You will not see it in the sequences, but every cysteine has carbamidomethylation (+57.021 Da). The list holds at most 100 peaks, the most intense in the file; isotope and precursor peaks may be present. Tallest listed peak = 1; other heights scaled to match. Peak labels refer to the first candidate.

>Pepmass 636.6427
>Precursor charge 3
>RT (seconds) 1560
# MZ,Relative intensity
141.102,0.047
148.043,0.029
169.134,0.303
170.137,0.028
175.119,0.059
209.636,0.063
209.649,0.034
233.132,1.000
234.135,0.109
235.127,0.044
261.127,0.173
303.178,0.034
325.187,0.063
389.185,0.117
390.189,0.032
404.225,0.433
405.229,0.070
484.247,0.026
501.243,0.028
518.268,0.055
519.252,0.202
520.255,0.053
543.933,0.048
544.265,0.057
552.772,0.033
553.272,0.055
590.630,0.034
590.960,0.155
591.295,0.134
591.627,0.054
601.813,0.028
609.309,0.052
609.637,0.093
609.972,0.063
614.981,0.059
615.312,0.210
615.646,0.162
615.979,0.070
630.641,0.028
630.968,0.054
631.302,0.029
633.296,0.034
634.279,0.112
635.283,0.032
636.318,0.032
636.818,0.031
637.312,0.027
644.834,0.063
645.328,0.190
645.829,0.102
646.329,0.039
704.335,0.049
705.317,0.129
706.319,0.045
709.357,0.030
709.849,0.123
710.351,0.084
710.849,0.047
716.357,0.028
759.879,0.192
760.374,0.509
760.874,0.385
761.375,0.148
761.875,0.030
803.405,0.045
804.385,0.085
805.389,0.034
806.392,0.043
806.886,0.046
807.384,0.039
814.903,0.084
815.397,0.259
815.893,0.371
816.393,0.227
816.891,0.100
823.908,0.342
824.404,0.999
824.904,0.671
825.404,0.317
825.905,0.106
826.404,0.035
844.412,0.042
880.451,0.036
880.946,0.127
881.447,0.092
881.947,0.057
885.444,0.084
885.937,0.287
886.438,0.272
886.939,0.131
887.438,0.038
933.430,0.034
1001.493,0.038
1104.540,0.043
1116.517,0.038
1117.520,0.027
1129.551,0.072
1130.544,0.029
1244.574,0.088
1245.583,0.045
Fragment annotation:
175.119: y1
303.178: y3
404.225: y4
519.252: y5
634.279: y6
705.317: y7
804.385: y8
933.430: y9
601.813: y11++
645.328: y12++
709.849: y13++
760.374: y14++
824.404: y15++
880.946: y16++
261.127: b2
389.185: b3
1104.540: b9
552.772: b9++
501.243: y5-H2O
815.397: y15-H2O++
815.893: y15-NH3++
325.187: b3-CH4SO
544.265: b9-NH3++
233.132: a2
615.312: prec-CH4SO+++
630.641: prec-H2O+++
630.968: prec-NH3+++
234.135: a2 iso1
390.189: b3 iso1
405.229: y4 iso1
520.255: y5 iso1
615.646: prec-CH4SO+++ iso1
615.979: prec-CH4SO+++ iso2
631.302: prec-NH3+++ iso1
635.283: y6 iso1
645.829: y12++ iso1
646.329: y12++ iso2
706.319: y7 iso1
710.351: y13++ iso1
710.849: y13++ iso2
760.874: y14++ iso1
761.375: y14++ iso2
761.875: y14++ iso3
805.389: y8 iso1
816.393: y15-NH3++ iso1
816.891: y15-NH3++ iso2
824.904: y15++ iso1
825.404: y15++ iso2
825.905: y15++ iso3
881.447: y16++ iso1
881.947: y16++ iso2
Proposed peptide: M(+15.99)IQTESRLEVADN(+0.98)TGAR [99%]
Mods: oxidation on M1 and deamidation on N13; Formula: C76H130N24O31S; Intensity explained: 70%; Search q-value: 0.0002; From protein: Large ribosomal subunit protein uL14 (rplN, Q0K629); Protein positions: 1-17; Protein's organism: Cupriavidus necator; Precursor neutral mass: 1906.906 Da; Order not shown by the fragments: R7-L8, G15-A16

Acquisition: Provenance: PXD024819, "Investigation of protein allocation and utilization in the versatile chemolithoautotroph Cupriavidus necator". Origin (species): Cupriavidus necator H16. Experimental condition: strain: H16 (DSM 428); genome: GCA_000009285.2; material: whole cells; setting: chemostat steady state; medium: minimal medium, ammonium limitation (fructose carbon source); dilution rate: 0.25 per hour. The enzyme used for digestion was trypsin. MS instrument: Q Exactive HF | fragmentation: HCD.